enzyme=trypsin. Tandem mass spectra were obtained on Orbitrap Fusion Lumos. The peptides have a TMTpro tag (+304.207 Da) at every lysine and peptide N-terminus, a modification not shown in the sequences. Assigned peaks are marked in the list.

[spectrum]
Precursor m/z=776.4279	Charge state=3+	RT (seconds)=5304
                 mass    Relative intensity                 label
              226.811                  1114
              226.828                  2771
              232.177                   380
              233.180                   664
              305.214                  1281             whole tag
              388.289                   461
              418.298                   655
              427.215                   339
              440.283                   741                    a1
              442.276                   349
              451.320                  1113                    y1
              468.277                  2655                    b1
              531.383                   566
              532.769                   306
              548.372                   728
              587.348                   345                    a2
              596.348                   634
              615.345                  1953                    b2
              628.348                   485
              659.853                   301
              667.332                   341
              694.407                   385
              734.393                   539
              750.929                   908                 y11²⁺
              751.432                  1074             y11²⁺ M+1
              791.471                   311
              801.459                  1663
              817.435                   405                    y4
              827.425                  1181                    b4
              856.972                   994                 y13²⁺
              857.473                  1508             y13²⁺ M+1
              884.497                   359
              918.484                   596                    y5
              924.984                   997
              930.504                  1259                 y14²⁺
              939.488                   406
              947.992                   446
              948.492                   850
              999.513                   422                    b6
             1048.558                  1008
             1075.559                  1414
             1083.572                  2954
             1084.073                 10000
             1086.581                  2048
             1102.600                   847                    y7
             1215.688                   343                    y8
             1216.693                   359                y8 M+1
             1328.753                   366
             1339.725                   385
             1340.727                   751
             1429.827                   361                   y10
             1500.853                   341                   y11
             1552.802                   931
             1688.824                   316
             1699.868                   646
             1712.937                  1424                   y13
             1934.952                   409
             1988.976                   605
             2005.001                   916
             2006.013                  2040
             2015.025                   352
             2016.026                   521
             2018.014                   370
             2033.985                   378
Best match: YFPDATILALTTNEK and a sodium ion in place of a proton (+21.982 Da), position not fixed by the fragments
Estimated confidence: 90%
Could also be: nothing close